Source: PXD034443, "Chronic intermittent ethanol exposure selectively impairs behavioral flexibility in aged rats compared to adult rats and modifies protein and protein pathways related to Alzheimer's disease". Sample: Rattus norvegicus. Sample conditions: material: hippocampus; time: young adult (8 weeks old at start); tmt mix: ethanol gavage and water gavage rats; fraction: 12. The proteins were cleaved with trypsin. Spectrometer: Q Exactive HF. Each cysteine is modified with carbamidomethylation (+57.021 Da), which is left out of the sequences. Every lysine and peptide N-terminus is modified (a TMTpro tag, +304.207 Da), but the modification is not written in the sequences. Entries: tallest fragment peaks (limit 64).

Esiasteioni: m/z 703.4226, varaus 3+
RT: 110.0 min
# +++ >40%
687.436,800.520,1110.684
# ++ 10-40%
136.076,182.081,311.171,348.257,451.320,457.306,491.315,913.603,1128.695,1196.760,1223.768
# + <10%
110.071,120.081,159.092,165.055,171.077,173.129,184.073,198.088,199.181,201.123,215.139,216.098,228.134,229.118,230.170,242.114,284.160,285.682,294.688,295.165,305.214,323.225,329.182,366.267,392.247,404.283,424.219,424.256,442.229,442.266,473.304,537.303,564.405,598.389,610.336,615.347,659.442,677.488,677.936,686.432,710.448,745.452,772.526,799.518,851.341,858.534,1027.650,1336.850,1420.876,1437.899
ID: VSPVIINTIITVTSALY (prob. 99%)
Mods: only the fixed ones
Calculated mass: 2107.2465 Da
Precursor error: -0.2 ppm
Explained intensity: 69%
Bonds covered: 9 of 16
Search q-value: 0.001
Observed mass: 2107.246 Da
Cleavage: one end was not made by the enzyme
Stretches of unproven order: P3-V4, I9-A15
Interpreted peaks: 800.520 [b5+], 687.436 [b4+], 1110.684 [b8-H2O+], 913.603 [b6+], 1128.695 [b8+], 1223.768 [b9-H2O+], 491.315 [b2+], 136.076 [imm. Y], 182.081 [y1+], 311.171 [internal INT-H2O], 404.283 [b1+], 295.165 [y2+], 659.442 [a4+], 1027.650 [b7+], 473.304 [b2-H2O+], 198.088 [internal NT-H2O], 216.098 [internal NT], 1336.850 [b10-H2O+], 1437.899 [b11-H2O+], 329.182 [internal INT], 284.160 [internal SPV], 228.134 [internal IN], 772.526 [a5+], 201.123 [internal TV], 215.139 [internal TI], 305.214 [intact tag], 442.266 [internal IINT], 173.129 [internal TV-CO]